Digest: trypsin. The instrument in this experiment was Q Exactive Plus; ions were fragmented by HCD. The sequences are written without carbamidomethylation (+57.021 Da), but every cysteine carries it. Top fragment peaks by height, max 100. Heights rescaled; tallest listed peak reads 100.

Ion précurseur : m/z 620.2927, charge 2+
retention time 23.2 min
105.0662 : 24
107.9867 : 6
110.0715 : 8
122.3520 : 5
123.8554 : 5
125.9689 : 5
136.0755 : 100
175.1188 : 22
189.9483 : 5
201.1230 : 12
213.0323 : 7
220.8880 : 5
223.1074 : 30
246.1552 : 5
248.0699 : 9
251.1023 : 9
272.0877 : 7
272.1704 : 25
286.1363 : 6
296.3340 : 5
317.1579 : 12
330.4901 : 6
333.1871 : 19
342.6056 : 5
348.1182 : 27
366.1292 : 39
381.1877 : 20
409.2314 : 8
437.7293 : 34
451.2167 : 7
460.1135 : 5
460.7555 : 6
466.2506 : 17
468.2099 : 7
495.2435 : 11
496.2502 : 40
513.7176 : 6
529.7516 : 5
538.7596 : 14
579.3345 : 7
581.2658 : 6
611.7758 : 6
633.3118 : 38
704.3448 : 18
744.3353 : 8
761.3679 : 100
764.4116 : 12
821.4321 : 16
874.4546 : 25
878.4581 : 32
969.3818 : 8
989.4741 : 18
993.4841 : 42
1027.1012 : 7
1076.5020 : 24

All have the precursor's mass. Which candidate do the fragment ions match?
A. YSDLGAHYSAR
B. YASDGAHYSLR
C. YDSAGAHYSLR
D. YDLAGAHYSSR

A, namely YSDLGAHYSAR. For the b and y ions, the match counts are 18 for A, 3 for B, 6 for C and 3 for D.

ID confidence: 99%
Assignments:
immonium H: 110.0715
immonium Y: 136.0755
y1: 175.1188
a2: 223.1074
y2: 246.1552
b2: 251.1023
y5^2: 317.1579
y3: 333.1871
b3-18: 348.1182
b3: 366.1292
y7^2: 381.1877
y8^2: 437.7293
y9^2: 495.2435
y4: 496.2502
y10-18^2: 529.7516
y10^2: 538.7596
precursor-17^2: 611.7758
y5: 633.3118
y6: 704.3448
b7: 744.3353
y7: 761.3679
y8: 874.4546
y9: 989.4741
y10: 1076.5020